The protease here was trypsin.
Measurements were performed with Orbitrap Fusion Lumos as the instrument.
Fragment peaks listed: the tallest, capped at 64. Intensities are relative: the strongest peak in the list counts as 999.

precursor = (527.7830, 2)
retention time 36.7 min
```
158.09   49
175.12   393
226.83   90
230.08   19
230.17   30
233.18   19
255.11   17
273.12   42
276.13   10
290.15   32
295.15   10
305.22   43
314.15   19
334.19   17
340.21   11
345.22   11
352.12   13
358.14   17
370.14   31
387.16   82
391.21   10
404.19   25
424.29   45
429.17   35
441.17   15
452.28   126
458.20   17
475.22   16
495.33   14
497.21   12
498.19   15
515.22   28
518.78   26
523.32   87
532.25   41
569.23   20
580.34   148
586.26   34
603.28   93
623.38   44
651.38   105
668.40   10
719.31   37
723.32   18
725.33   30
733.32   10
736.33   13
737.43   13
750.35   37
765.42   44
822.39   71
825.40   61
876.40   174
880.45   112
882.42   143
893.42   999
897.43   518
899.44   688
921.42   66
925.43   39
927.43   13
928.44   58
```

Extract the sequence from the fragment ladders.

In neutral form, the 2+ precursor at m/z 527.7830 has a mass of 1053.551 Da.

y ions, from the C-terminus, starting at water plus a proton (19.018):
y1 175.12: +156.10 = R
y2 290.15: +115.03 = D
y3 404.19: +114.04 = N
y4 475.22: +71.03 = A
y5 532.25: +57.03 = G
y6 603.28: +71.03 = A
Subtracting the last y ion from MH+: 451.28 = F with the terminal +304.21

The b ladder begins at 1.007 (a proton) and is read from the N-terminus:
b1 452.28: +451.27 = F with the terminal +304.21
b2 523.32: +71.04 = A
b3 580.34: +57.02 = G
b4 651.38: +71.04 = A
b5 765.42: +114.04 = N
b6 880.45: +115.03 = D
Beyond the last b ion, up to the whole peptide (MH+, less water): 156.10 = R

The peptide comes out as (+304.21)-FAGANDR, calculated mass 1053.553 Da.

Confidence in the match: secure, 99%
Interpreted peaks: {"y1-NH3": 158.09, "y1": 175.12, "y2-NH3": 273.12, "y2": 290.15, "cleaved tag": 305.22, "internal AGAN": 314.15, "internal GAND": 358.14, "y3-NH3": 387.16, "y3": 404.19, "a1": 424.29, "b1": 452.28, "y4-NH3": 458.20, "y4": 475.22, "a2": 495.33, "y5-NH3": 515.22, "parent-H2O(2+)": 518.78, "b2": 523.32, "y5": 532.25, "b3": 580.34, "y6-NH3": 586.26, "y6": 603.28, "a4": 623.38, "b4": 651.38, "a5": 737.43, "b5": 765.42, "b6": 880.45}